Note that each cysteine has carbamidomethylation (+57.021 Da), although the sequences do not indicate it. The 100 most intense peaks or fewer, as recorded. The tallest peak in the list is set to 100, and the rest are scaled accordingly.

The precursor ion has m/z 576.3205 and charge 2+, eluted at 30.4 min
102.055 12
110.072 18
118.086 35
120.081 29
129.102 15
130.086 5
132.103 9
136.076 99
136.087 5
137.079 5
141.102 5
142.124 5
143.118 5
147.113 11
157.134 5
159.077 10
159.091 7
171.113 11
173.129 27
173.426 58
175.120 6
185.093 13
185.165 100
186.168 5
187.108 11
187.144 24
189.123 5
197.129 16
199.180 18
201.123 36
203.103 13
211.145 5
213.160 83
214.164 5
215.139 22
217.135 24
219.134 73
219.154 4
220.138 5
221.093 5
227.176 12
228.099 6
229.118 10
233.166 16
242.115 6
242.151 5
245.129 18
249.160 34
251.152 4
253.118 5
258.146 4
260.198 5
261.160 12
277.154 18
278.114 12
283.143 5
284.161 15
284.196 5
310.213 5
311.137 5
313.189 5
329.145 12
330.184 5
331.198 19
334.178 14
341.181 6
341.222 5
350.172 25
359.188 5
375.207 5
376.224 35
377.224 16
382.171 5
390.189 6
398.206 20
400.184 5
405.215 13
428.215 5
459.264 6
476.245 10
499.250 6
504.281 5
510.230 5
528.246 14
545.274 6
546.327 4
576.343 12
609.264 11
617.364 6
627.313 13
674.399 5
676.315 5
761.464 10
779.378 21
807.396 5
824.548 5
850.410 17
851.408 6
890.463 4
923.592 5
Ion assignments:
118.086 → y1 +V
219.134 → y2 +T
213.160 → b2 +VL
376.224 → b3 +Y
546.327 → b5 +LG
617.364 → b6 +A
201.123 → y2-H2O
359.188 → y4-H2O
185.165 → a2
242.151 → internal-LGA
313.189 → internal-LGAA
334.178 → internal-YLG
405.215 → internal-YLGA
136.076 → immonium Y
137.079 → immonium Y+i
186.168 → a2+i
214.164 → b2+i
220.138 → y2+i
377.224 → b3+i
Candidates:
1) VLYLGAASGTTV [0.99]
Modifications: none | Formula: C52H86N12O17 | Monoisotopic mass: 1150.6234 Da | Precursor mass error: +2.7 ppm | Intensity explained: 38% | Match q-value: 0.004 | Observed mass: 1150.626 Da | Order not shown by the fragments: V1-L2, L4-G5, A7-T10

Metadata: Species: Arabidopsis thaliana. RNA polymerase V was affinity purified from an Arabidopsis thaliana T87 cell line stably expressing FLAG-tagged NRPE1 and analysed by LC-MS/MS to confirm its subunit composition, supporting a cryo-EM structure of the Pol V elongation complex bound to KTF1. A single run was acquired. Experimental condition: strain: T87 cell line; material: cultured cells; genotype: stably expressing 3xFLAG-10xHis-NRPE1 and GFP; extract: anti-FLAG affinity purified Pol V complex; medium: JPL3 medium. The sample was digested using trypsin. Acquisition: HCD on Q Exactive.